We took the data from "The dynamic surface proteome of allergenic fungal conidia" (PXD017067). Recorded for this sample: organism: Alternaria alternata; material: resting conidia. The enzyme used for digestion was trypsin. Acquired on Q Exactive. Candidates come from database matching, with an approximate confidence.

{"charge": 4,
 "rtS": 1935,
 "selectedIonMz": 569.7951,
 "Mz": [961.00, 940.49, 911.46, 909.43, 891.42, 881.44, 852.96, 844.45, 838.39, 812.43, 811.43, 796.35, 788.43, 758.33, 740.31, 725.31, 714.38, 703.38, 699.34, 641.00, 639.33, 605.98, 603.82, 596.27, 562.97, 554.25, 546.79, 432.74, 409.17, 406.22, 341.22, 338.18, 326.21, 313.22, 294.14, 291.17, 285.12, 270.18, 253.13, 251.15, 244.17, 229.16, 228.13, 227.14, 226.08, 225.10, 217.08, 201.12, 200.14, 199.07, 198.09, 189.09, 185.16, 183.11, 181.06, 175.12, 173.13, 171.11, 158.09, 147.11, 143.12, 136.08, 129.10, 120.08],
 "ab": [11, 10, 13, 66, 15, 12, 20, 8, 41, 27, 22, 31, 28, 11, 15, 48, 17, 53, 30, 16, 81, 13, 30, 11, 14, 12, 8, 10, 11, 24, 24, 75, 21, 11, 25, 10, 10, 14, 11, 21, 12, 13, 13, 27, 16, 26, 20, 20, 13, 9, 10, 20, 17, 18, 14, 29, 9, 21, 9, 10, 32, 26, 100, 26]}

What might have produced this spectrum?
QNLSEEGLKANVERLQEYR [99%]

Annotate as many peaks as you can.
639.33 = y10(2+), 338.18 = y2, 703.38 = y11(2+), 603.82 = y9(2+), 175.12 = y1, 788.43 = y13(2+), 136.08 = Y immonium, 225.10 = b2-H2O, 852.96 = y14(2+), 226.08 = b2-NH3, 641.00 = y16(3+), 758.33 = b7, 313.22 = LKA internal, 961.00 = y16(2+), 432.74 = y6(2+), 158.09 = y1-NH3, 546.79 = y8(2+), 844.45 = y14-NH3(2+)